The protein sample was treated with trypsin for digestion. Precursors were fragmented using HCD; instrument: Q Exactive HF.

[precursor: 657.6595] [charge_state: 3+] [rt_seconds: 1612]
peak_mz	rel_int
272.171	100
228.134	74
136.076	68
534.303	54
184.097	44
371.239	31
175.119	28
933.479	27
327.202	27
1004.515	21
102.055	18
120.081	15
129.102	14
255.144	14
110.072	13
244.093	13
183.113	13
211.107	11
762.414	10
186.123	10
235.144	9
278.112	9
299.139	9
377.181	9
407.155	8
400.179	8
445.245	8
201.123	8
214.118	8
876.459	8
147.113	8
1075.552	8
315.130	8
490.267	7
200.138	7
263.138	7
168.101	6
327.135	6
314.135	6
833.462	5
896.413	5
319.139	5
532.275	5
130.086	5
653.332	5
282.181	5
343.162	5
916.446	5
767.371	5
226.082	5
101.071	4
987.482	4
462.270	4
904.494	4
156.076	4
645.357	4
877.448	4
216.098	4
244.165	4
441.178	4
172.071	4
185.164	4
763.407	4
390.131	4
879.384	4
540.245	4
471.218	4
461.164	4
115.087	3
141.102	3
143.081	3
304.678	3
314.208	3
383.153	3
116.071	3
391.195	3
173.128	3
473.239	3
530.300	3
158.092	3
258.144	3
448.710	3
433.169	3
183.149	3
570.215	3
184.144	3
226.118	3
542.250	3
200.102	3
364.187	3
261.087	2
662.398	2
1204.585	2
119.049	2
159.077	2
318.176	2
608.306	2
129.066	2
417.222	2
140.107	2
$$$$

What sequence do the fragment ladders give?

The precursor at m/z 657.6595, charge 3+, has a neutral mass of 1969.957 Da.

Take water plus a proton (19.018) as the start and read the y series from the C-terminus:
y1 175.119: +156.101 = R
y2 272.171: +97.052 = P
y3 371.239: +99.068 = V
y4 534.303: +163.064 = Y
y(n) 762.414: +228.111 = a gap consistent with D + L/I, or E + V, or M + P
y(n) 876.459: +114.045 = N
y(n) 933.479: +57.020 = G
y(n) 1004.515: +71.036 = A
y(n) 1075.552: +71.037 = A
y(n) 1204.585: +129.033 = E
Final y -> MH+: 766.38 = an unresolved gap

Reading the b ions from the N-terminus, with a proton (1.007) as the start:
b2 228.134: +227.127 = a gap consistent with A + R, or L/I + N, or Q + V
b3 327.202: +99.068 = V
b4 490.267: +163.065 = Y
b5 653.332: +163.065 = Y
b6 767.371: +114.039 = N
b7 896.413: +129.042 = E

Reading, N- to C-terminus: <227.127>VYYNEAAGN<228.111>YVPR (unresolved stretches are given as masses).

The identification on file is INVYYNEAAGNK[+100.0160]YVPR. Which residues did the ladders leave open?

227.127 = IN (calculated 227.127)
228.111 = K[+100.0160] (calculated 228.111)
The whole peptide comes to 1969.953 Da, against 1969.957 measured.

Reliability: very strong
Explained peaks: internal AG-CO = 101.071, imm E = 102.055, internal AA-CO = 115.087, internal AG = 129.066, imm Y = 136.076, internal AA = 143.081, y1-NH3+ = 158.092, internal GN = 172.071, y1+ = 175.119, y3++ = 186.123, internal AAG = 200.102, a2+ = 200.138, b2-NH3+ = 211.107, internal NV = 214.118, internal NE-CO = 216.098, internal NE-H2O = 226.082, b2+ = 228.134, internal VY-CO = 235.144, internal NE = 244.093, y2-NH3+ = 255.144, internal VY = 263.138, y2+ = 272.171, internal YN = 278.112, internal YY-CO = 299.139, internal NEA = 315.130, internal YY = 327.135, b3+ = 327.202, internal NK[+100.0160] = 343.162, y3+ = 371.239, internal NVY = 377.181, internal GNK[+100.0160] = 400.179, internal YNE = 407.155, internal YYN = 441.178, a4+ = 462.270, internal AGNK[+100.0160] = 471.218, b4-NH3+ = 473.239, b4+ = 490.267, y4+ = 534.303, internal NVYY = 540.245, internal YYNE = 570.215, b5+ = 653.332, y5+ = 762.414, b6+ = 767.371, y6+ = 876.459, b7-NH3+ = 879.384, b7+ = 896.413, y7-NH3+ = 916.446, y7+ = 933.479, y8-NH3+ = 987.482, y8+ = 1004.515, y9+ = 1075.552, y10+ = 1204.585